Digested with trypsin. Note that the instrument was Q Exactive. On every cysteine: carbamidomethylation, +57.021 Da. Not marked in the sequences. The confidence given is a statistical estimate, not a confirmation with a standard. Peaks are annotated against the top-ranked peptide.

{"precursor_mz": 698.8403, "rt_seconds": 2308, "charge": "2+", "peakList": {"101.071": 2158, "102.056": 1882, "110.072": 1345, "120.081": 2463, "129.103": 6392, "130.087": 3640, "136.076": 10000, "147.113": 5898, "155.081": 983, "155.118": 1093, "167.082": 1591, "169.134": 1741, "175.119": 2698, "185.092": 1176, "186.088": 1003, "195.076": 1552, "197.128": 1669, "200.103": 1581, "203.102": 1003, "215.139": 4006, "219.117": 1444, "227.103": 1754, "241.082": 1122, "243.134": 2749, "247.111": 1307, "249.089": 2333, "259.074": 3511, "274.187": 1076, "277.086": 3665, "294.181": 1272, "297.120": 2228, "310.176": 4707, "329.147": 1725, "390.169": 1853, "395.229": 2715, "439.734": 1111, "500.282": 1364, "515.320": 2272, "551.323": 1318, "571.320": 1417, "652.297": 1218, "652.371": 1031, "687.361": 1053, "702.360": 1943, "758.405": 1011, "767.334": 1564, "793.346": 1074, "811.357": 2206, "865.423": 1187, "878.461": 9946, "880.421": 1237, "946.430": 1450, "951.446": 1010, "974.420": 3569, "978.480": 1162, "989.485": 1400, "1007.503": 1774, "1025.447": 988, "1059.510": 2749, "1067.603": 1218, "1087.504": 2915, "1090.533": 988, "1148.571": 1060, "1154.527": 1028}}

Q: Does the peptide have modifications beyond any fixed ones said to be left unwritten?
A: Yes, the peptide bears oxidation on M3.

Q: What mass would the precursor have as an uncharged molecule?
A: 1395.666 Da, from (m/z − 1.00728) × 2.

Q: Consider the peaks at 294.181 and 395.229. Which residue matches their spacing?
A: The peaks are 101.048 apart, matching threonine (T) with residue mass 101.048.

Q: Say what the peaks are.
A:
y1 +K	147.11
y2 +F	294.18
y3 +T	395.23
y5 +GV	551.32
y6 +T	652.37
y8 +PE	878.46
y8^2+	439.73
y9 +E	1007.50
b2 +IE	243.13
b3 +M(ox)	390.17
y1-H2O	129.10
y1-NH3	130.09
y9-H2O	989.49
a2	215.14
E immonium	102.06
F immonium	120.08

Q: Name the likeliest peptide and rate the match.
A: IEM(ox)EPETGVTFK
Est. probability: 0.99
Alternative assignments: n/a

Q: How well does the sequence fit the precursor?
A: The computed m/z is 698.8369; the error is therefore +4.9 ppm.